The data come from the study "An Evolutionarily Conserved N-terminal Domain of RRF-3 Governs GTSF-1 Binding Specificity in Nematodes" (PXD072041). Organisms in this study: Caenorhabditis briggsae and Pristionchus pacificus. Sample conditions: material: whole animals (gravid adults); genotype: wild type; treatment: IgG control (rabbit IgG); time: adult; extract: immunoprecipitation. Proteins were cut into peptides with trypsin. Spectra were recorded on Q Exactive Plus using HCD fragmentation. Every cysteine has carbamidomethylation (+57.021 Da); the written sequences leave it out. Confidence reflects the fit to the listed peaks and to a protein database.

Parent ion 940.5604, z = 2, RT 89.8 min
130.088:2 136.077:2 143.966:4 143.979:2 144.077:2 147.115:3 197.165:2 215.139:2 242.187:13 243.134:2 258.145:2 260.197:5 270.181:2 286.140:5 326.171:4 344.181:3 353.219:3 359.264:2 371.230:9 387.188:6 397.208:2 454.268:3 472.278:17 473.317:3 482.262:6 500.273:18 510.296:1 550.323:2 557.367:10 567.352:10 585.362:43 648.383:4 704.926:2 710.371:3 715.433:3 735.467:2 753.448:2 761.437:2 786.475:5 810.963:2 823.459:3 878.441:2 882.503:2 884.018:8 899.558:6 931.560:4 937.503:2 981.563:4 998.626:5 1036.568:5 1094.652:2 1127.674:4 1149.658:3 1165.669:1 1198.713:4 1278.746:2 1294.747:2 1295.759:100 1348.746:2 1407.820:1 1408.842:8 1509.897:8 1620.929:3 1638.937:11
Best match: IKETLPAEVLAEINVLK
Assignment confidence: firm
PTMs: none; Monoisotopic mass: 1879.1030 Da; Precursor error: +1.7 ppm; Source protein: Uncharacterized protein (WBGene00098367, A0A2A6C6W1); Protein positions: 1810-1826; Protein's organism: Pristionchus pacificus; Observed mass: 1879.106 Da; Order taken from the database: none
Interpreted peaks: 130.088 [y1-NH3] | 147.115 [y1] | 215.139 [internal-TL] | 242.187 [b2] | 243.134 [internal-EI] | 258.145 [internal-KE] | 260.197 [y2] | 326.171 [internal-ETL-H2O] | 344.181 [internal-ETL] | 353.219 [b3-H2O] | 359.264 [y3] | 371.230 [b3] | 397.208 [internal-PAEV] | 454.268 [b4-H2O] | 472.278 [b4] | 473.317 [y4] | 510.296 [internal-PAEVL] | 557.367 [a5] | 567.352 [b5-H2O] | 585.362 [b5] | 648.383 [y12++] | 704.926 [y13++] | 715.433 [y6] | 753.448 [b7] | 761.437 [b14++] | 786.475 [y7] | 810.963 [b15++] | 882.503 [b8] | 884.018 [y16++] | 899.558 [y8] | 931.560 [prec-H2O++] | 981.563 [b9] | 998.626 [y9] | 1094.652 [b10] | 1127.674 [y10] | 1165.669 [b11] | 1198.713 [y11] | 1278.746 [y12-NH3] | 1294.747 [b12] | 1295.759 [y12] | 1407.820 [b13] | 1408.842 [y13] | 1509.897 [y14] | 1620.929 [b15] | 1638.937 [y15]